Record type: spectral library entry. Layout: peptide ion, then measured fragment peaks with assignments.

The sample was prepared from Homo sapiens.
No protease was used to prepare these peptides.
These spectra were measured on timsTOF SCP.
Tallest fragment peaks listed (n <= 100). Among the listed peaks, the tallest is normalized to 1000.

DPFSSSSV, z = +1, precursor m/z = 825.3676
277.120;26
303.203;34
304.128;28
307.177;27
308.167;58
331.120;41
342.158;51
347.143;31
349.137;38 "internal-SSSS"
354.105;26
360.160;506 "b3"
369.145;61
379.177;39 "y4"
381.105;51
381.219;42
384.173;73
399.225;30
401.178;75
419.194;114 "a4"
421.203;26
423.215;31
429.177;152 "b4-18"
430.195;58
437.170;42
446.168;40
447.189;727 "b4"
458.168;37
464.162;45
466.218;261 "y5"
471.190;50
479.199;32
481.126;27
483.218;25
488.225;36
489.207;64
490.210;76
496.203;53
497.134;32
498.199;134
506.234;90 "a5"
510.305;31
513.265;62
516.209;1000 "b5-18"
521.268;39
534.221;463 "b5"
539.326;40
543.205;44
547.255;39
552.325;27
556.307;41
557.233;30
558.218;63
567.229;113
574.180;32
575.247;150
576.227;54
577.213;145
585.232;154
593.256;119 "a6"
597.287;42
603.240;884 "b6-18"
613.287;244 "y6"
621.251;650 "b6"
629.174;25
631.032;27
636.240;68
641.335;60
654.263;61
662.273;36
663.262;59
672.262;328
674.269;25
680.290;128 "a7"
684.218;26
688.360;34
690.273;832 "b7-18"
692.289;32
706.314;37
708.285;573 "b7"
709.018;34
710.318;168
710.414;191
711.408;83
712.359;121
726.303;46
742.360;26
745.322;33
752.364;50
754.402;36
757.299;37
763.332;29
771.328;99
780.336;39
782.437;31
789.342;386
796.416;75
798.370;61
806.283;56
806.402;103
807.357;725 "parent-18"
Probability: 99%

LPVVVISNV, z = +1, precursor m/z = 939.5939
211.146;49 "b2"
293.190;21
296.200;107 "internal-PVV"
298.202;32
300.158;20
310.214;73 "b3"
312.230;23 "internal-VVI"
314.167;15
316.154;32
321.145;17
344.111;16
348.167;23
355.203;23
367.276;67
379.231;16
381.286;119 "a4"
389.240;15
391.247;54
393.162;17
395.270;213 "internal-PVVV"
397.178;17
402.188;27
409.129;21
409.283;465 "b4"
415.220;57 "y4-17"
427.323;21
432.245;24 "y4"
433.173;27
447.266;24
449.186;28
468.306;17
474.275;29
478.308;63
480.356;211 "a5"
492.286;87
504.222;24
505.224;35
507.374;20
508.351;1000 "b5"
522.236;28
522.373;38
524.322;32
531.311;41 "y5"
532.221;107
543.316;89
550.231;117
552.300;37
562.347;18
572.266;18
576.411;35
577.373;102
579.328;34
583.297;39
587.270;38
593.443;99 "a6"
595.384;58 "internal-PVVVIS"
596.373;24
599.376;36
602.243;21
605.268;23
608.298;21
618.269;37
621.437;386 "b6"
626.373;35
640.409;35
645.318;39
647.288;18
653.281;26
656.400;55
658.333;16
659.359;32
663.261;77
663.451;29
678.368;73
681.461;49
690.457;166 "b7-18"
708.469;67 "b7"
710.424;44
711.368;17
712.423;35 "y7-17"
724.405;16
748.356;32
761.296;19
776.359;16
793.384;58
804.499;75 "b8-18"
806.489;31
811.481;63
823.493;71
826.469;37
835.421;15
856.300;15
860.410;15
876.570;18
896.460;15
920.437;16
921.581;15 "parent-18"
922.460;45
922.564;33 "parent-17"
945.523;15
Probability: 99%

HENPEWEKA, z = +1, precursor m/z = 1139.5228
110.648;10
213.086;139
363.146;142
381.155;158 "b3"
382.152;89 "b3 M+1"
414.179;108
435.146;50
517.258;121
527.225;132 "internal-NPEW"
533.267;119 "y4"
542.234;224 "internal-PEWE"
543.224;91
552.208;213
580.260;137
582.269;168
607.254;145 "b5"
630.389;185
644.303;136 "y5-18"
657.278;164
687.119;15
759.380;320 "y6"
760.368;29
765.336;429 "a6"
772.223;190
793.323;834 "b6"
831.782;23
833.362;281
844.341;112
855.406;106 "y7-18"
873.417;133 "y7"
874.424;293
898.346;88
922.374;1000 "b7"
940.353;189
955.498;17
988.353;148
1002.452;302 "y8"
1003.475;35
1011.448;164
1050.483;159 "b8"
1052.501;185
1076.519;180
1077.466;202
1121.746;168
1122.531;150 "parent-17"
1123.440;318
1149.266;45
Probability: 99%

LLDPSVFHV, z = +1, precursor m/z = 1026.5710
255.147;245 "y2"
265.115;29
266.153;18 "internal-PSV-18"
268.115;21
282.112;32
284.158;72 "internal-PSV"
285.140;124 "internal-FH"
301.189;27
302.086;16
342.205;45 "b3"
353.164;21
356.213;16
357.163;61
360.224;23
367.152;16
381.180;53
384.205;55 "y3-18"
396.242;42
402.216;393 "y3"
403.229;188
411.227;36
412.200;21
426.220;17
432.233;56
440.237;33
469.258;16
471.184;61
474.198;24
478.202;58
486.286;19
489.269;41
494.260;53
495.271;30
498.294;18 "a5"
499.261;27
501.278;52 "y4"
508.277;90 "b5-18"
510.235;18
512.271;17
516.321;22
518.271;18
523.272;45
525.165;20
526.288;87 "b5"
540.293;90
543.320;26
544.311;56
545.254;39
546.250;21
550.274;16
551.272;63
568.291;229 "internal-PSVFH"
580.351;37
586.313;38
588.233;64
588.320;78 "y5"
594.361;17
597.359;35 "a6"
599.302;34
606.259;66
607.344;127 "b6-18"
612.384;16
615.318;16
616.269;16
625.356;155 "b6"
629.400;19
655.346;17
659.337;72
667.354;40 "y6-18"
673.351;18
675.382;16
683.327;45
685.366;1000 "y6"
701.325;27
718.386;37
721.267;21
737.295;27
737.400;27
754.403;30 "b7-18"
772.427;234 "b7"
782.367;17
784.456;17
788.346;17
796.386;30
799.324;20
800.398;191 "y7"
801.291;16
804.456;25
817.317;36
834.361;134
881.493;196 "a8"
897.364;29
909.483;163 "b8"
910.501;23 "b8 M+1"
928.505;31
931.410;472
979.490;18
1008.561;37 "parent-18"
1028.477;222
1029.770;21
Probability: 99%

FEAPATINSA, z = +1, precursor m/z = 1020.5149
252.137;62 "internal-PAT-18"
261.166;27
270.149;54 "internal-PAT"
274.116;32
277.126;57 "b2"
281.117;28
291.135;42 "y3"
323.172;46
339.208;39
341.183;49 "internal-APAT"
349.155;34
355.236;55
366.216;62
370.176;37
382.244;53
386.206;36 "y4-18"
410.247;35
426.265;36
435.183;35
435.246;42
445.209;43 "b4"
454.270;55
456.254;32
459.258;42
461.245;85
468.272;32
480.261;48
487.258;30 "y5-18"
488.236;87 "y5-17"
497.273;144 "internal-PATIN"
505.267;90 "y5"
511.269;27
512.282;75
514.301;59
516.249;125 "b5"
528.248;47
530.297;68
533.253;29
544.274;61
547.257;43
552.285;29
558.269;83
568.302;32
569.309;51
572.265;45
577.296;29
583.312;33
584.309;101 "internal-PATINS"
593.302;27
599.284;289 "b6-18"
616.954;29
617.293;256 "b6"
619.299;89
628.338;48
635.302;56
637.333;62
638.326;95
655.343;74 "y7-18"
656.334;192 "y7-17"
659.337;66
666.291;27
673.353;1000 "y7"
684.372;36
686.348;70
698.370;39
699.244;34
702.382;40 "a7"
712.366;506 "b7-18"
716.250;32
726.372;60 "y8-18"
730.376;420 "b7"
737.350;39
744.390;357 "y8"
774.353;43
787.484;29
795.394;35
800.373;29
802.332;29
837.268;31
844.422;102 "b8"
884.388;32
891.430;27
904.379;33
913.445;65 "b9-18"
919.383;31
931.461;46 "b9"
932.464;123
936.413;34
947.552;36
955.502;29
957.532;29
976.534;54
985.468;81
992.468;66
994.554;36
1002.491;63 "parent-18"
1003.485;155 "parent-17"
1005.545;33
1022.528;284
1025.572;38
Probability: 99%

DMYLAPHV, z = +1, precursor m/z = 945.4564
228.112;35
247.078;27 "b2"
249.167;26
255.146;124 "y2"
284.200;31
306.163;44 "internal-APH"
307.161;19 "internal-APH M+1"
324.169;20
324.241;27
334.190;20 "y3-18"
349.196;24
352.200;1000 "y3"
365.121;57
372.112;35
382.141;42 "a3"
398.184;22
410.141;353 "b3"
416.164;34
423.236;158 "y4"
431.194;22
436.186;22
442.319;22
444.227;25
447.247;24
452.239;21
453.183;35
457.212;24
471.209;28
479.229;23 "internal-MYLA"
482.298;37
499.309;33
506.240;21
521.246;25
523.224;92 "b4"
526.356;27
536.319;117 "y5"
542.252;23
544.368;21
566.265;34 "a5"
574.384;25
578.221;25
578.418;27
579.165;27
594.266;112 "b5"
594.380;31
609.301;38
609.374;32
622.389;43
625.361;140
629.369;51
642.319;22
647.292;31
653.298;47
657.378;25
659.325;81
665.350;34
681.375;30
690.372;29
699.387;37 "y6"
701.399;29
705.408;32
710.444;37
713.255;25
723.403;33
732.353;24
743.366;30
747.454;22
758.392;31
774.354;36
800.354;90
802.517;24
804.509;35
811.363;22
814.451;28
816.396;25
828.379;24 "b7"
828.469;25
830.417;25 "y7"
834.432;55
845.329;25
845.505;27
847.446;36
847.536;22
859.367;27
859.454;35
879.494;27
894.383;47
901.255;19
903.477;46
904.617;27
917.502;53
917.633;42
919.457;85
927.446;36 "parent-18"
927.569;36
928.509;161
929.532;35
934.680;19
947.485;58
950.010;27
Probability: 99%